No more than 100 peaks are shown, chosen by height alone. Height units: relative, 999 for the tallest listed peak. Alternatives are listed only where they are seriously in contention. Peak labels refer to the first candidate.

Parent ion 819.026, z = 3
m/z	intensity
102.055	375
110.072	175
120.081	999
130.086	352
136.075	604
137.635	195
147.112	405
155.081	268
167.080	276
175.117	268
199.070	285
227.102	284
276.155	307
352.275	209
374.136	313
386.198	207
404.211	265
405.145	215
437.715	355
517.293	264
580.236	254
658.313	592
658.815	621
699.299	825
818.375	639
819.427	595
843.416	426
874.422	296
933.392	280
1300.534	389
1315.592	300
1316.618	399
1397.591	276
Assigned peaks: [(147.11, "y(1)"), (276.16, "y(2)"), (404.21, "y(3)"), (517.29, "y(4)"), (843.42, "y(6)"), (658.31, "y(10) 2+"), (130.09, "y(1)-NH3"), (386.20, "y(3)-H2O"), (199.07, "b(2)-H2O"), (102.06, "a(1)"), (227.10, "internal-PE"), (374.14, "internal-PEM(+15.99)"), (405.15, "internal-EQM(+15.99)"), (120.08, "imm. F"), (136.08, "imm. Y"), (658.82, "y(10) 2+ M+1")]
Leading candidate: ESTSEQM(+15.99)PSFPEM(+15.99)VYYIQEK, fairly high
Calculated monoisotopic mass: 2454.0607 Da
Matched intensity: 52%
Backbone bonds with an ion: 6 of 19
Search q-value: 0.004

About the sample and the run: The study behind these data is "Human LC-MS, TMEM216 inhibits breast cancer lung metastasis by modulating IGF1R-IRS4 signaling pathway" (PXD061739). Derived from Homo sapiens. Experimental condition: strain: 293FT; material: cells; genotype: Flag-TMEM216 expression; treatment: Flag pull-down, bait TMEM216; extract: anti-Flag affinity eluate, SDS-PAGE gel band. Peptides were generated by digestion with trypsin. Spectra were recorded on Q Exactive using HCD fragmentation.